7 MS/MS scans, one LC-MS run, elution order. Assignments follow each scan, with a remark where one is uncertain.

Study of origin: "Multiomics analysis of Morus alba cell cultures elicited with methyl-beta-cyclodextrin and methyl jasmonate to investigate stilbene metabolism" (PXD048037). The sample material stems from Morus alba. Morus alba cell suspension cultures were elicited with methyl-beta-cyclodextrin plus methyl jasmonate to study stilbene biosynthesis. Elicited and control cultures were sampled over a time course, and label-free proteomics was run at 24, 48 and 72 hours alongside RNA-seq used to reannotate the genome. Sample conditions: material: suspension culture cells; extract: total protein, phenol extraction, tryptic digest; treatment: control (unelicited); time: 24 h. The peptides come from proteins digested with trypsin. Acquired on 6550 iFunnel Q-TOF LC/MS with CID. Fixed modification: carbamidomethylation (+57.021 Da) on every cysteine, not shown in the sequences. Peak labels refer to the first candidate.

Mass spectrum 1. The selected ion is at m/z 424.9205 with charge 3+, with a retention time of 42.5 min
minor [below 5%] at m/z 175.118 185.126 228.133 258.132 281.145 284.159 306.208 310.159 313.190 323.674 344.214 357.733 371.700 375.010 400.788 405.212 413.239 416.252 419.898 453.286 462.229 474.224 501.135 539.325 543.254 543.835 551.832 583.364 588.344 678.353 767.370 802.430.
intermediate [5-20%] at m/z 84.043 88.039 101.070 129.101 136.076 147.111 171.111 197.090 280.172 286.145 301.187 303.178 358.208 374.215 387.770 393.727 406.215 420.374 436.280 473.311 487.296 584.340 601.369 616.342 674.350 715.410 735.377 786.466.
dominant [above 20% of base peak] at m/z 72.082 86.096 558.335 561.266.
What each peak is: 175.118 -> y1; 303.178 -> y2; 374.215 -> y3; 487.296 -> y4; 558.335 -> y5; 453.286 -> b4; 616.342 -> b5; 715.410 -> b6; 358.208 -> b6++; 393.727 -> b7++; 588.344 -> a5; 171.111 -> internal VA; 72.082 -> immonium V; 84.043 -> immonium Q-NH3; 86.096 -> immonium L/I; 101.070 -> immonium Q; 136.076 -> immonium Y
Top hit: NKPLYVALAQR, 99%

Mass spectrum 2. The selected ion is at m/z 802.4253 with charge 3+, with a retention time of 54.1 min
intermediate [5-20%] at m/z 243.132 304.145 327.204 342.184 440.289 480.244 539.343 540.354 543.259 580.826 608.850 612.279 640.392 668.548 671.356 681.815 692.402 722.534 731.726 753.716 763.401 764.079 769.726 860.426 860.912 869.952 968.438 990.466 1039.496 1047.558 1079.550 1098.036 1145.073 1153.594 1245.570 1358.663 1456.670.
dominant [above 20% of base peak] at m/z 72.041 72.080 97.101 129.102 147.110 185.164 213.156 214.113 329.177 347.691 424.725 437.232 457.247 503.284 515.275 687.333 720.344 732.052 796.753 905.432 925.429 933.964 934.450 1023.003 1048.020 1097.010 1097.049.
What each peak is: 147.110 -> y1; 1047.558 -> y10; 580.826 -> y11++; 933.964 -> y17++; 1097.049 -> y20++; 1153.594 -> y21++; 213.156 -> b2; 539.343 -> b5; 1358.663 -> b12; 1023.003 -> b19++; 1079.550 -> b20++; 129.102 -> y1-H2O; 480.244 -> y9-NH3++; 515.275 -> y10-H2O++; 860.426 -> y16-H2O++; 860.912 -> y16-NH3++; 925.429 -> y17-NH3++; 1145.073 -> y21-NH3++; 185.164 -> a2; 796.753 -> prec-NH3+++; 72.080 -> immonium V
Top hit: VLVNIEQQSPDIAQGVHGHLTK plus a sodium ion in place of a proton (+21.982 Da), site not determined, 40%

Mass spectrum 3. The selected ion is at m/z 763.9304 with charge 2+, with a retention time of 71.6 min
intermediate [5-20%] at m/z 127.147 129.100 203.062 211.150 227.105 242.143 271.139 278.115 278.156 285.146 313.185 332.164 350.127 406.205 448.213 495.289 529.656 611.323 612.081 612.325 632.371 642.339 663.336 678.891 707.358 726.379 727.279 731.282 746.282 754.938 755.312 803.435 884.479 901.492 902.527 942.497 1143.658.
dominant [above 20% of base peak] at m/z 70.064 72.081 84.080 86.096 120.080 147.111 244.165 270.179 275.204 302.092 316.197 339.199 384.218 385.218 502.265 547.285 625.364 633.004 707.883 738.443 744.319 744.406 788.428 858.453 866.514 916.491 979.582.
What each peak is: 147.111 -> y1; 244.165 -> y2; 625.364 -> y6; 738.443 -> y7; 866.514 -> y8; 979.582 -> y9; 270.179 -> b3; 384.218 -> b4; 547.285 -> b5; 788.428 -> b7; 901.492 -> b8; 129.100 -> y1-H2O; 884.479 -> b8-NH3; 754.938 -> prec-NH3++; 271.139 -> internal GVN; 339.199 -> internal QLP; 70.064 -> immonium P; 72.081 -> immonium V; 84.080 -> immonium K-NH3; 86.096 -> immonium L/I
Top hit: IGVNYLQLPVNAPK with an M+1 precursor, 90%

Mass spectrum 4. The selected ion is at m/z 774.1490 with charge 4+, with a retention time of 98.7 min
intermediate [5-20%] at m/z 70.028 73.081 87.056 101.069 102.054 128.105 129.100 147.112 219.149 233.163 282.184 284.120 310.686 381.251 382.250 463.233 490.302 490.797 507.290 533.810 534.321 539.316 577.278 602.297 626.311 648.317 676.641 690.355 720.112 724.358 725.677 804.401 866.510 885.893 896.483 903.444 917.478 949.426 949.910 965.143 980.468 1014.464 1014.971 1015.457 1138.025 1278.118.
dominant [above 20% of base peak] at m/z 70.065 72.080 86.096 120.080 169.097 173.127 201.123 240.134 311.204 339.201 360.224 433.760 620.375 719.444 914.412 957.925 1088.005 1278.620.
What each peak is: 147.112 -> y1; 463.233 -> y4; 577.278 -> y5; 690.355 -> y6; 804.401 -> y7; 917.478 -> y8; 885.893 -> y16++; 914.412 -> y17++; 957.925 -> y18++; 1014.464 -> y19++; 1088.005 -> y20++; 1278.118 -> y24++; 201.123 -> b2; 539.316 -> b6; 129.100 -> y1-H2O; 949.426 -> y18-NH3++; 173.127 -> a2; 169.097 -> internal PA; 240.134 -> internal PAA; 339.201 -> internal VPAA; 360.224 -> internal IVF; 507.290 -> internal PAAVPA; 70.065 -> immonium P; 72.080 -> immonium V; 86.096 -> immonium L/I; 87.056 -> immonium N; 101.069 -> immonium Q; 102.054 -> immonium E; 120.080 -> immonium F; 1014.971 -> y19++ iso1; 1278.620 -> y24++ iso1
Top hit: TVPAAVPAIVFLSGGQSEEEATLNLNAMNK and a sodium ion in place of a proton (+21.982 Da), position not fixed by the fragments, 40%

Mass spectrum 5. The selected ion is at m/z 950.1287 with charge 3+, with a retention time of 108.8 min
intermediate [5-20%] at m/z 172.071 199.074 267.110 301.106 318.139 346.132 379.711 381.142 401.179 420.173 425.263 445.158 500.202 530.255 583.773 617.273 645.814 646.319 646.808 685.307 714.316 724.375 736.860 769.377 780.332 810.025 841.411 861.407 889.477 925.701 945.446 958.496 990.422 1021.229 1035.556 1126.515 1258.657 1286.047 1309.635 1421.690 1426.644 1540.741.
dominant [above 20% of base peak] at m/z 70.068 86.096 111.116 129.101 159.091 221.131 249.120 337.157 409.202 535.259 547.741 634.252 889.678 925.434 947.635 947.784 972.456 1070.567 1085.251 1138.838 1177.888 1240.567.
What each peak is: -
Top hit: no confident match

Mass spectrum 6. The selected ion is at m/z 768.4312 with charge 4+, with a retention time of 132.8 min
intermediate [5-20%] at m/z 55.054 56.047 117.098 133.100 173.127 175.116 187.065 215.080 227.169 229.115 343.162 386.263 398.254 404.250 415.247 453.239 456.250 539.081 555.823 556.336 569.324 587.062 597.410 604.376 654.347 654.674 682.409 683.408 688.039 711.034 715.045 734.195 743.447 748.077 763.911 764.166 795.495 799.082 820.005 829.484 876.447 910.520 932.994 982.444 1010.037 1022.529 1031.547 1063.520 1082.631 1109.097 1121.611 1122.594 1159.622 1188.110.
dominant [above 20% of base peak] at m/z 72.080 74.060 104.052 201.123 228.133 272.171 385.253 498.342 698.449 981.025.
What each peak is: 175.116 -> y1; 272.171 -> y2; 385.253 -> y3; 498.342 -> y4; 597.410 -> y5; 698.449 -> y6; 829.484 -> y7; 415.247 -> y7++; 981.025 -> y19++; 1031.547 -> y20++; 228.133 -> b2; 343.162 -> b3; 456.250 -> b4; 569.324 -> b5; 682.409 -> b6; 795.495 -> b7; 910.520 -> b8; 1022.529 -> y20-H2O++; 763.911 -> prec-H2O++++; 764.166 -> prec-NH3++++; 173.127 -> internal VT-CO; 201.123 -> internal VT; 229.115 -> internal DL; 72.080 -> immonium V; 74.060 -> immonium T; 104.052 -> immonium M
Top hit: VQDLLLLDVTPLSQGLETAGGVMTVLIPR plus a sodium ion in place of a proton (+21.982 Da), site not determined, 90%

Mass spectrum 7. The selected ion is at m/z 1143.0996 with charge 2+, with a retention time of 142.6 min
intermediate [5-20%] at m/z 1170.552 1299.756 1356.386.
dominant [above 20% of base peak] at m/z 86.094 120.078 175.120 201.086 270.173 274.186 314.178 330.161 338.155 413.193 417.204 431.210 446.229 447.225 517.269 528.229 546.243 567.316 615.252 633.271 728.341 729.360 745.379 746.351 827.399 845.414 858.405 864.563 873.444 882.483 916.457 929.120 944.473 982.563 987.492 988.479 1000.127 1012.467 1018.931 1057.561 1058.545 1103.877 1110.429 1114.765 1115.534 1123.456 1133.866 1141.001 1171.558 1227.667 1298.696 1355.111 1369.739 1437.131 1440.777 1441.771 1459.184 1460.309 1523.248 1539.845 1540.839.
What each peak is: 175.120 -> y1; 274.186 -> y2; 446.229 -> y4; 517.269 -> y5; 745.379 -> y7; 873.444 -> y8; 944.473 -> y9; 1057.561 -> y10; 1227.667 -> y12; 1298.696 -> y13; 1369.739 -> y14; 1440.777 -> y15; 1539.845 -> y16; 330.161 -> b3; 431.210 -> b4; 546.243 -> b5; 633.271 -> b6; 746.351 -> b7; 845.414 -> b8; 916.457 -> b9; 987.492 -> b10; 1058.545 -> b11; 1540.839 -> b16; 528.229 -> b5-H2O; 615.252 -> b6-H2O; 728.341 -> b7-H2O; 827.399 -> b8-H2O; 86.094 -> immonium L/I
Top hit: [+27.9949]-STLTDSLVAAAGIIAQEVAGDVR, 85%